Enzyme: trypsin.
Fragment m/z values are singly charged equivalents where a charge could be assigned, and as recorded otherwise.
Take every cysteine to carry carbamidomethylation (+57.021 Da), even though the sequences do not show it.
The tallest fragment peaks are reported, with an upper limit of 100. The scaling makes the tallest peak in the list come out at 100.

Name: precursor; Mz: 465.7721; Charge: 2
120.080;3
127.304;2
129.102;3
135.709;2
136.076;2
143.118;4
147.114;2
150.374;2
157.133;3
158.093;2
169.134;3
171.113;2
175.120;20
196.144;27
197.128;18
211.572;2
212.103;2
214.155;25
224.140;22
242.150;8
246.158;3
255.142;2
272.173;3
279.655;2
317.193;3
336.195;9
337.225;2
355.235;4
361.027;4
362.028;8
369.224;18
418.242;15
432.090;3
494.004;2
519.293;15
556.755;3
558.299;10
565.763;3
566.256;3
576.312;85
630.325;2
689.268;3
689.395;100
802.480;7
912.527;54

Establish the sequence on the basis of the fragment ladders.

The precursor is at m/z 465.7721, its charge is 2+, and its neutral mass is 929.530 Da.

y series, C-terminal end first, starting from the mass of water plus a proton (19.018):
y1 175.120: +156.102 = R
y2 246.158: +71.038 = A
y3 317.193: +71.035 = A
y4 418.242: +101.049 = T
y5 519.293: +101.051 = T
y6 576.312: +57.019 = G
y7 689.395: +113.083 = L/I
y8 802.480: +113.085 = L/I
The whole peptide (MH+) lies 128.06 above the last y ion, matching Q

b-ion series, N-terminus onward, starting at 1.007 (a proton):
b2 242.150: +241.143 = a gap that may be L/I + Q (this step gives no order)
b3 355.235: +113.085 = L/I

The peptide assignment is QLLGTTAAR, for which the calculated mass is 929.529 Da. Note that the steps do not separate L from I.

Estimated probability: 99%
Peak labels: 143.118 -> int LG-CO, 158.093 -> y1-NH3, 171.113 -> int LG, 175.120 -> y1, 214.155 -> a2, 224.140 -> b2-H2O, 242.150 -> b2, 246.158 -> y2, 279.655 -> y6-H2O 2+, 317.193 -> y3, 336.195 -> y7-H2O 2+, 337.225 -> b3-H2O, 355.235 -> b3, 418.242 -> y4, 519.293 -> y5, 558.299 -> y6-H2O, 576.312 -> y6, 689.395 -> y7, 802.480 -> y8